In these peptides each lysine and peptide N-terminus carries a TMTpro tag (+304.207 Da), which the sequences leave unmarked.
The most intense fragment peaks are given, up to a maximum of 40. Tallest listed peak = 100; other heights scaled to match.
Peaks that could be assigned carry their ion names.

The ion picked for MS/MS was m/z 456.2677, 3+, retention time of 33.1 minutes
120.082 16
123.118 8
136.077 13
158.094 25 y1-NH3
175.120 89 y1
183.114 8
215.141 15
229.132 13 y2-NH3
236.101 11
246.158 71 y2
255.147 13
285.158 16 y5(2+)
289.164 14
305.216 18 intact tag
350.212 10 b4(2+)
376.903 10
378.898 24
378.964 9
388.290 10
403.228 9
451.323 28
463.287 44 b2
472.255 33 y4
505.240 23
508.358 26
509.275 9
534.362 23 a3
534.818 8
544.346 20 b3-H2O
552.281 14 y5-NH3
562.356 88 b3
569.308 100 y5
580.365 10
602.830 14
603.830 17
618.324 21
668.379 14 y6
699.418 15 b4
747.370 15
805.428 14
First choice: ASVHVPPEAR
Match confidence: firm, 99%
Modifications: only the fixed ones | Elemental formula: C54[13C]7H100N16[15N]2O17 | Matched intensity: 63% | Bonds covered: 7 of 9 | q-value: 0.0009

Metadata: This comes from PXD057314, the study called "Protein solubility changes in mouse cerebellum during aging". Taxonomy: Mus musculus. The sample: run type: fraction series; material: cerebellum; fraction: 54. Digest: trypsin. Fragmentation: HCD; instrument: Orbitrap Exploris 480.